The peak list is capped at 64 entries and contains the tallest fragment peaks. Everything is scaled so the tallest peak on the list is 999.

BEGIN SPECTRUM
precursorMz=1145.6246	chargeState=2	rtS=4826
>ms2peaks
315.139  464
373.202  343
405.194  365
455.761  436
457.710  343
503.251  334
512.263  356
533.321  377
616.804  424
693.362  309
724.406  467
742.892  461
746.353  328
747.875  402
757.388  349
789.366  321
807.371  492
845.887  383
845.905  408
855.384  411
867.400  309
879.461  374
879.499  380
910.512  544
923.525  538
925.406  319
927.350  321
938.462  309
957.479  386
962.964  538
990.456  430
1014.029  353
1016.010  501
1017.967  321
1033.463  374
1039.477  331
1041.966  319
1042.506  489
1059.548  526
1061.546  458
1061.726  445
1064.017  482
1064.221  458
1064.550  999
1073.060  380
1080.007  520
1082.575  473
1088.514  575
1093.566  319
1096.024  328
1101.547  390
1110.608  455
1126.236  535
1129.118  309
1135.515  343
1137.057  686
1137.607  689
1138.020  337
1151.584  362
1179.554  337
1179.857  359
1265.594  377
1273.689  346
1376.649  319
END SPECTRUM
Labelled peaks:
533.321 y5
923.525 y9
512.263 b5
724.406 b7 +LV
910.512 b9 +SV
1110.608 b11 +LS
879.461 b18 2+
747.875 b16-NH3 2+
957.479 b20-H2O 2+
1014.029 b21-H2O 2+
Sequences that fit:
  RPSGNLVSVLSGAEGSFVSSLVK: 0.90
PTMs: none; Formula: C100H168N28O33; Mass error: +0.8 ppm; Backbone bonds with an ion: 6 of 22; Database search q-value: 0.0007; Species: Homo sapiens; Neutral mass: 2289.235 Da

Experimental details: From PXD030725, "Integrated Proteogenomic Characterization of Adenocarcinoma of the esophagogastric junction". Species sampled: Homo sapiens. Sample details: material: esophagogastric junction tissue. Enzyme used for proteolysis: trypsin. Spectra were acquired on autoflex.